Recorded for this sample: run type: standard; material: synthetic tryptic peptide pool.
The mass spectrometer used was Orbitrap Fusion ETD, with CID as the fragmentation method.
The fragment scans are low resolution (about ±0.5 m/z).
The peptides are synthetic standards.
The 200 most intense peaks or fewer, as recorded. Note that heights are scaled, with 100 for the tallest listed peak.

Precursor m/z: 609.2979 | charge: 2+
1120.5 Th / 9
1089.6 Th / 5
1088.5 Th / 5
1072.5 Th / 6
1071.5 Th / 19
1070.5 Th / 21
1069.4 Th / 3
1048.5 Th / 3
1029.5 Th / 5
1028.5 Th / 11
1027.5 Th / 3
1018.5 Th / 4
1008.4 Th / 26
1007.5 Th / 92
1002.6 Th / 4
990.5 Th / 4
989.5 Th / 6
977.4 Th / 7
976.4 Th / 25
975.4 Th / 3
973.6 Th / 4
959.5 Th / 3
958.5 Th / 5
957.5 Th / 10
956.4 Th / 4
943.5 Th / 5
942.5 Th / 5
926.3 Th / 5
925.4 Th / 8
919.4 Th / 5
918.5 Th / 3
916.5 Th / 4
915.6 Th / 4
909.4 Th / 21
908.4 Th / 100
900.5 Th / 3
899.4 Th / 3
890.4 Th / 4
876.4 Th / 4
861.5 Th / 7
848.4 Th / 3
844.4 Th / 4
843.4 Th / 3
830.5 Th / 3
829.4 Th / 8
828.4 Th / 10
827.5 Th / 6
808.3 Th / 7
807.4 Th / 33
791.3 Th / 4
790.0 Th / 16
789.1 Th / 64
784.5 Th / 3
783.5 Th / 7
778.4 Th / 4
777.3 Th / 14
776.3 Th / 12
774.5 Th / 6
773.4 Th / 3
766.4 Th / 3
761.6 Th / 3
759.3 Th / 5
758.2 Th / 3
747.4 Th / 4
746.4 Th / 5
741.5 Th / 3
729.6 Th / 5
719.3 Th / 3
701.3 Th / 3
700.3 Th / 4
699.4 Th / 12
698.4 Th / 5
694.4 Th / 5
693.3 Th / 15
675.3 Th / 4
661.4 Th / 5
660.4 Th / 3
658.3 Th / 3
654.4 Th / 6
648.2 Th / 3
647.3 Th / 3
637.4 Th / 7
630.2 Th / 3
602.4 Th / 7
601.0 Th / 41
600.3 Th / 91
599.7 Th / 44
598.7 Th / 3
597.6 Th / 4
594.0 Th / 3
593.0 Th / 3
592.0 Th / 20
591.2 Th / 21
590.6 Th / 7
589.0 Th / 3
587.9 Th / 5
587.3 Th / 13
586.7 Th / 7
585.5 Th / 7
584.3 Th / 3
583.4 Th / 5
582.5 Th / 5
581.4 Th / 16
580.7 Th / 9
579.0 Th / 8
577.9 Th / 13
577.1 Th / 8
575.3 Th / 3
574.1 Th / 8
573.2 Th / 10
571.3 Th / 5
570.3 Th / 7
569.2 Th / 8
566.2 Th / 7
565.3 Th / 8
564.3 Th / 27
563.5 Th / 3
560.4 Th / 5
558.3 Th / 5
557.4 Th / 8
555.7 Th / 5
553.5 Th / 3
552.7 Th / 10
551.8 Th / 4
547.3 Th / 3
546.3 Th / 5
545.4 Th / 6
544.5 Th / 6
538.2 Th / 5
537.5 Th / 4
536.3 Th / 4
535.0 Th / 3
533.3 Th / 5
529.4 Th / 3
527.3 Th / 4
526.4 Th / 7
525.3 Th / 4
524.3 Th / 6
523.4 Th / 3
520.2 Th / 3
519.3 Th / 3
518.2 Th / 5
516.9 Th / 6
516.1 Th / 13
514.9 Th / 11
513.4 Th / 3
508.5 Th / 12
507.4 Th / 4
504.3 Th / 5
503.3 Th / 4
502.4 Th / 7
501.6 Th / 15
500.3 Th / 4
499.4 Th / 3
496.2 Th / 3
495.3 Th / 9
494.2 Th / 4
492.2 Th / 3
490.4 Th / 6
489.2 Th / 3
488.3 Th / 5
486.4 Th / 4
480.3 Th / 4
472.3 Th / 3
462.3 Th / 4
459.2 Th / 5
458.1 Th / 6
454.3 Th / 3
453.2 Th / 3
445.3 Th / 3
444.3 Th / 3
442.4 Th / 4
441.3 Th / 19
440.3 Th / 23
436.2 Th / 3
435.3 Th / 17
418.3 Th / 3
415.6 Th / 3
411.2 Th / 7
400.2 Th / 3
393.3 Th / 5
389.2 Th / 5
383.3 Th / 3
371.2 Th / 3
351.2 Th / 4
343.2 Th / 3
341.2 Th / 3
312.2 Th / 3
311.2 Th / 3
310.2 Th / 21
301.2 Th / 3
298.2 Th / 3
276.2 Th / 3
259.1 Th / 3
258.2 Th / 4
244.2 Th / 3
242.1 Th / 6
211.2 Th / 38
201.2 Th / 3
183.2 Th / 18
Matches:
1) PLVTNEEC(+57.02)QK | 99%
Formula: C50H84N14O19S
Theoretical neutral mass: 1216.5758 Da
Bonds covered: 8 of 9
Neutral mass: 1216.581 Da
Cleavage: one end was not made by the enzyme
Stretches of unproven order: Q9-K10
Fragment annotation: 183.2: a2; 211.2: b2; 310.2: b3; 383.3: a4; 393.3: b4-H2O; 411.2: b4; 435.3: y3; 436.2: y3 isotope; 564.3: y4; 565.3: y4 isotope; 600.3: precursor-H2O^2; 637.4: b6-NH3; 654.4: b6; 675.3: y5-H2O; 693.3: y5; 694.4: y5 isotope; 766.4: b7-NH3; 783.5: b7; 784.5: b7 isotope; 807.4: y6; 808.3: y6 isotope; 890.4: y7-H2O; 908.4: y7; 909.4: y7 isotope; 925.4: b8-H2O; 943.5: b8; 989.5: y8-H2O; 1007.5: y8; 1008.4: y8 isotope; 1120.5: y9